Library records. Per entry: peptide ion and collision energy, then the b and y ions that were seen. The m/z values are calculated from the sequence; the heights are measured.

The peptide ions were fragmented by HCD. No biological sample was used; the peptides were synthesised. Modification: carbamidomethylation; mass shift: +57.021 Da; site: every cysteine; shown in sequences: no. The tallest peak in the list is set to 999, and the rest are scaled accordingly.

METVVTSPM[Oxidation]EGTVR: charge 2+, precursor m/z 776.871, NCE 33
175.119	114	y1
261.090	576	b2
274.187	14	y2
362.138	620	b3
375.235	12	y3
403.197	78	y7^2
432.257	125	y4
446.713	36	y8^2
461.206	174	b4
497.237	35	y9^2
560.275	51	b5
561.299	52	y5
805.387	444	y7
892.419	451	y8
993.467	999	y9
1092.535	574	y10
1191.604	88	y11
1292.651	79	y12

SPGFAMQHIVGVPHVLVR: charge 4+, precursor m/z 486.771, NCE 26
175.119	45	y1
185.092	250	b2
242.114	98	b3
274.187	14	y2
312.203	54	y5^2
360.729	574	y6^2
363.569	9	y10^3
387.271	201	y3
389.182	31	b4
409.256	91	y11^3
410.264	32	y7^2
428.692	73	b8^2
438.774	99	y8^2
460.219	10	b5
485.234	40	b9^2
486.340	316	y4
488.309	248	y9^2
495.622	83	y13^3
519.301	337	y14^3
544.851	74	y10^2
563.279	44	b11^2
568.324	229	y15^3
587.331	999	y16^3
612.813	36	b12^2
613.380	129	y11^2
619.682	74	y17^3
623.399	97	y5
677.409	33	y12^2
719.318	37	b7
720.452	325	y6
742.930	37	y13^2
778.448	68	y14^2
856.377	42	b8
876.541	72	y8
975.610	66	y9

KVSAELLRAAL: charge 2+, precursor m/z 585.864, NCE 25
132.102	33	y1
203.139	27	y2
228.171	346	b2
274.176	13	y3
315.203	59	b3
386.240	66	b4
430.277	111	y4
449.279	102	b8^2
472.282	5	y9^2
484.798	110	b9^2
515.282	78	b5
520.317	606	b10^2
521.816	14	y10^2
543.361	151	y5
628.366	57	b6
656.445	167	y6
741.451	41	b7
785.488	138	y7
856.525	120	y8
897.552	11	b8
943.557	999	y9
968.589	8	b9
1039.626	10	b10
1042.625	354	y10

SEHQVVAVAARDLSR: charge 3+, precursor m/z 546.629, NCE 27
175.119	62	y1
217.082	69	b2
354.141	246	b3
375.235	67	y3
376.190	9	b7^2
394.722	16	y7^2
444.257	20	y8^2
479.775	77	y9^2
482.199	142	b4
490.262	12	y4
529.309	296	y10^2
578.844	584	y11^2
581.268	80	b5
632.326	65	b12^2
642.873	999	y12^2
711.402	397	y13^2
732.384	17	b14^2
751.373	26	b7
850.442	10	b8

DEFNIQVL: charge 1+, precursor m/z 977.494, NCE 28
132.102	70	y1
245.077	368	b2
359.229	135	y3
392.145	349	b3
472.313	40	y4
506.188	999	b4
619.272	968	b5
747.331	187	b6
846.399	191	b7

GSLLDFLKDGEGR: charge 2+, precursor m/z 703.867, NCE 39
145.061	38	b2
175.119	474	y1
232.140	349	y2
258.145	236	b3
331.167	44	y6^2
418.204	999	y4
461.243	48	y8^2
486.256	51	b5
518.757	35	y9^2
533.231	343	y5
661.326	569	y6
774.410	327	y7
921.479	449	y8
1036.506	613	y9
1149.590	182	y10